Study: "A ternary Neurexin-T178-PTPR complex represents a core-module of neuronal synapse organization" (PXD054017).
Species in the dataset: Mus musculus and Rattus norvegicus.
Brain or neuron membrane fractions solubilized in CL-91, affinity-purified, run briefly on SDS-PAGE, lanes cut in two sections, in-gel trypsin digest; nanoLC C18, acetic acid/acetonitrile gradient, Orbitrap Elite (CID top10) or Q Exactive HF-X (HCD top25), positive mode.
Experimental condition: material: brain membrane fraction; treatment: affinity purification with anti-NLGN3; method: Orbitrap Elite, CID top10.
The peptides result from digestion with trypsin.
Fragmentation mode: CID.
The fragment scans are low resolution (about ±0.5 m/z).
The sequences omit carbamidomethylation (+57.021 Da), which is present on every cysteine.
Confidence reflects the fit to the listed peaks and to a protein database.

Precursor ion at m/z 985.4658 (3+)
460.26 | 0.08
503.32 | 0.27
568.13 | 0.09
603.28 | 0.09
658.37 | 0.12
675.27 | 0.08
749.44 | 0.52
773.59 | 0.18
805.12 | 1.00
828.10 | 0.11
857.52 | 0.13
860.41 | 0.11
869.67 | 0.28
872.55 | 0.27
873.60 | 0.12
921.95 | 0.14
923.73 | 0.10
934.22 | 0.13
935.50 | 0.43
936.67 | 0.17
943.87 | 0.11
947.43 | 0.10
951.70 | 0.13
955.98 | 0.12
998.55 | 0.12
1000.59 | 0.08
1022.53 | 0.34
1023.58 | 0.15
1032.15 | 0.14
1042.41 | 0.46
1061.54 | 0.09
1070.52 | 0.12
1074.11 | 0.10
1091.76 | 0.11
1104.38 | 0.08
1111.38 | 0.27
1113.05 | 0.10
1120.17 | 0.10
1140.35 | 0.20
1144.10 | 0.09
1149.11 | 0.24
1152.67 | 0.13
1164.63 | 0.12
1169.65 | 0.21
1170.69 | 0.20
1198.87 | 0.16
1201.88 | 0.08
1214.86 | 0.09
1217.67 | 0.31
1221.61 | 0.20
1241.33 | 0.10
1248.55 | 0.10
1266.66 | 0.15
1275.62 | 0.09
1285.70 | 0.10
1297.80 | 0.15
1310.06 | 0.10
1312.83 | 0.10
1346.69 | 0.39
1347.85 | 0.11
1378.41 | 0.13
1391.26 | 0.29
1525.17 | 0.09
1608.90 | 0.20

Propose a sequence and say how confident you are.
VTCVVVDVSEEEPDVQFSWFVDNVR
P(correct): 99%

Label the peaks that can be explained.
460.26 b4; 503.32 y4; 658.37 b6; 749.44 y6; 773.59 b7; 805.12 y13++; 869.67 y14++; 872.55 b8; 873.60 b8 isotope; 934.22 y15++; 935.50 y7; 936.67 y7 isotope; 998.55 y16++; 1022.53 y8; 1023.58 y8 isotope; 1042.41 y17++; 1070.52 b10-H2O; 1091.76 y18++; 1149.11 y19++; 1169.65 y9; 1198.87 y20++; 1217.67 b11; 1297.80 y10 or y22++; 1346.69 b12; 1347.85 b12 isotope; 1608.90 y13

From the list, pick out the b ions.
b4, b6, b7, b8, b11 and b12.

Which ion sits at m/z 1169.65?
Peak m/z 1169.65 -> y9: the last 9 residues (FSWFVDNVR), charge 1+.